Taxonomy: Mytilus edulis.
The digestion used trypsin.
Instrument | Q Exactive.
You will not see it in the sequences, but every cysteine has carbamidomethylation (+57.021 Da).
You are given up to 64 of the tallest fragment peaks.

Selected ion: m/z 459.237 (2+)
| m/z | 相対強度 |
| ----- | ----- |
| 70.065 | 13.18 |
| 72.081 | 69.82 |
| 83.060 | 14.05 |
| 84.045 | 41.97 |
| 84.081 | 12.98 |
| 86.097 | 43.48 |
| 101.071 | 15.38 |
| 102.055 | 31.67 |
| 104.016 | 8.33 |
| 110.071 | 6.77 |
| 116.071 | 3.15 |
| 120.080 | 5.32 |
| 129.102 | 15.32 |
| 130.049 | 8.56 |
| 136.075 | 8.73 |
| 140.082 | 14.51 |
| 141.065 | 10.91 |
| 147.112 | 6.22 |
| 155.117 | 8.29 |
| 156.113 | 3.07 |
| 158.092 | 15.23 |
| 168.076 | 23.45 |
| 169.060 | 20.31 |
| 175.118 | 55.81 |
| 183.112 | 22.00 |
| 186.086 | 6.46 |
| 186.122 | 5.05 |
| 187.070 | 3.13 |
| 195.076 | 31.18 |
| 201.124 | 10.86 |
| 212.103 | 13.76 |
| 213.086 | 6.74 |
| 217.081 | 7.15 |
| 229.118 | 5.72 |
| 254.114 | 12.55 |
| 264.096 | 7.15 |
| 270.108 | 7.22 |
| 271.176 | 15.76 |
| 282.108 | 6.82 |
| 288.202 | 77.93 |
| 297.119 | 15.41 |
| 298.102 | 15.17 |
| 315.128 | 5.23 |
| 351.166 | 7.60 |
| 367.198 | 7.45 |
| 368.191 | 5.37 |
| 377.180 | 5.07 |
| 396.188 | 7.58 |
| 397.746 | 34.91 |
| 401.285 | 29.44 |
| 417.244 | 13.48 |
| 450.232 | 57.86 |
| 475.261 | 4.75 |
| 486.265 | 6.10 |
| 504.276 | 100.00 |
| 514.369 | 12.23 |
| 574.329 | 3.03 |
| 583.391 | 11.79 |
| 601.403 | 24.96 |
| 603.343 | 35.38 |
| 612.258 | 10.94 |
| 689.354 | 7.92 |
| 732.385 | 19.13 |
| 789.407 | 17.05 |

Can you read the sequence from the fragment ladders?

Precursor neutral mass is 916.459 Da (m/z 459.237, charge state 2+).

We read the y series from the C-terminus, starting from water plus a proton (19.018):
y1 175.118: +156.100 = R
y2 288.202: +113.084 = L/I
y3 417.244: +129.042 = E
y4 504.276: +87.032 = S
y5 603.343: +99.067 = V
y6 732.385: +129.042 = E
y7 789.407: +57.022 = G
From the last y ion to the whole peptide (MH+): 128.06 = Q

Series: b; read from: N-terminus; start: a proton (1.007):
b2 186.086: +185.079 = a gap (could be A + N, or G + Q, in either order)
b3 315.128: +129.042 = E

The spectrum is assigned to QGEVSEIR, calculated mass 916.461 Da. The masses do not tell L from I, so that choice is not read from the ladders.

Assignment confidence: confident, 99%
Labelled peaks: {"imm V": 72.081, "imm E-H2O": 84.045, "imm L/I": 86.097, "a1": 101.071, "imm E": 102.055, "a2": 158.092, "b2-H2O": 168.076, "b2-NH3": 169.060, "y1": 175.118, "b2": 186.086, "int GE": 187.070, "int EV-CO": 201.124, "int SE": 217.081, "int EV": 229.118, "y2-NH3": 271.176, "y2": 288.202, "b3-H2O": 297.119, "b3-NH3": 298.102, "b3": 315.128, "b4-H2O": 396.188, "y3": 417.244, "precursor-H2O^2+": 450.232, "y4-H2O": 486.265, "y4": 504.276, "y5": 603.343, "b6-H2O": 612.258, "y6": 732.385, "y7": 789.407}